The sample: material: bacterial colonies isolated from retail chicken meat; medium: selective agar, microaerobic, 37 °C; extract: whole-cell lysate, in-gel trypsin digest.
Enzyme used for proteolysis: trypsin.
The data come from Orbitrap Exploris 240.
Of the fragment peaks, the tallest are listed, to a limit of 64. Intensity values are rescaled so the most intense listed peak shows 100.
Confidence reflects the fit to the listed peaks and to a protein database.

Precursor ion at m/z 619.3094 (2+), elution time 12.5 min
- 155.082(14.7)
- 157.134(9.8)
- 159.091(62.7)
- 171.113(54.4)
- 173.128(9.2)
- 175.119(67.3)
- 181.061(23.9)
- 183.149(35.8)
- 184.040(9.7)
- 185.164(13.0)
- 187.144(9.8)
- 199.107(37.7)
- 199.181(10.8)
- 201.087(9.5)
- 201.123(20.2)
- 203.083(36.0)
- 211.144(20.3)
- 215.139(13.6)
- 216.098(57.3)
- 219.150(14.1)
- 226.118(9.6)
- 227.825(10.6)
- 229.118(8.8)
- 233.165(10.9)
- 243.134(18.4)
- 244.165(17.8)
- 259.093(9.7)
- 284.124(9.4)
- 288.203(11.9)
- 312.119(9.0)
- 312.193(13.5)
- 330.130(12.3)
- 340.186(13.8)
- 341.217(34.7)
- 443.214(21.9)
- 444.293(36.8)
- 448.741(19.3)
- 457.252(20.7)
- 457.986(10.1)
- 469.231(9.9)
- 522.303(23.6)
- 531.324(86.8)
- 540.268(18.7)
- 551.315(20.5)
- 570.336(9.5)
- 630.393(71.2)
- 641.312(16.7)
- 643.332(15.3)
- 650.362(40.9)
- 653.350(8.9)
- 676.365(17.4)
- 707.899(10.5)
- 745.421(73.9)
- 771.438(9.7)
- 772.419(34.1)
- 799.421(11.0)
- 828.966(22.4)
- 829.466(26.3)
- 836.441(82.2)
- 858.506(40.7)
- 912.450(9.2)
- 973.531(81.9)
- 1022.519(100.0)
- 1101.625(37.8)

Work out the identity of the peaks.
- y1 +R, 175.12
- y4 +TFV, 522.30
- y5 +Q, 650.36
- y6 +W, 836.44
- y7 +W, 1022.52
- b2 +SQ, 216.10
- imm(W), 159.09

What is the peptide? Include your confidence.
* SQWWQTFVR (0.99)

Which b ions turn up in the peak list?
b2.

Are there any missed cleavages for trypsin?
No.

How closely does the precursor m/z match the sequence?
Error +0.2 ppm vs. calculated m/z 619.3093.

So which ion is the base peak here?
It is y7 at m/z 1022.519: the last 7 residues (WWQTFVR), charge 1+.